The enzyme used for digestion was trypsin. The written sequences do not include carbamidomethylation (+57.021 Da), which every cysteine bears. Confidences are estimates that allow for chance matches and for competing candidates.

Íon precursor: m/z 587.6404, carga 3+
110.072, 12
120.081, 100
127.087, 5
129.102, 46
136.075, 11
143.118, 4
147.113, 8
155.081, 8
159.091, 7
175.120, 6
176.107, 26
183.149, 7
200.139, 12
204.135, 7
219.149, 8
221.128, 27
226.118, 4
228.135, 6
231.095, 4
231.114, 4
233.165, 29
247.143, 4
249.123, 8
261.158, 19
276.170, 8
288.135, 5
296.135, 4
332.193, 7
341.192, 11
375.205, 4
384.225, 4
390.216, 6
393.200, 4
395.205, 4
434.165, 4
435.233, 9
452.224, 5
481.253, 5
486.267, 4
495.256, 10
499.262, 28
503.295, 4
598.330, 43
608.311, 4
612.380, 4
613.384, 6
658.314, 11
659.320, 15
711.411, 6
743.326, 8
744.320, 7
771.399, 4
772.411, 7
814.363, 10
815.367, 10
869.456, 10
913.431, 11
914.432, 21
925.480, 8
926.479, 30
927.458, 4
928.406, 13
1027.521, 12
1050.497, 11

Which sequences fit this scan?
FKNIFGNDNIVGTHGK
ID confidence: confident

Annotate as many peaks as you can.
110.072  immonium H
120.081  immonium F
129.102  y1-H2O
147.113  y1
204.135  y2
276.170  b2
296.135  internal GTH
341.192  y3
375.205  internal NIF
384.225  internal NIVG
390.216  b3
395.205  internal VGTH
434.165  internal FGND
481.253  y5-H2O
486.267  b4-NH3
499.262  y5
503.295  b4
598.330  y6
711.411  y7
1050.497  b9
Likely interfering peptide: FTGPLYYANK [z=2] - b2 249.123, y3 332.193, y4 495.256, y5 658.314, y6 771.399, y8 925.480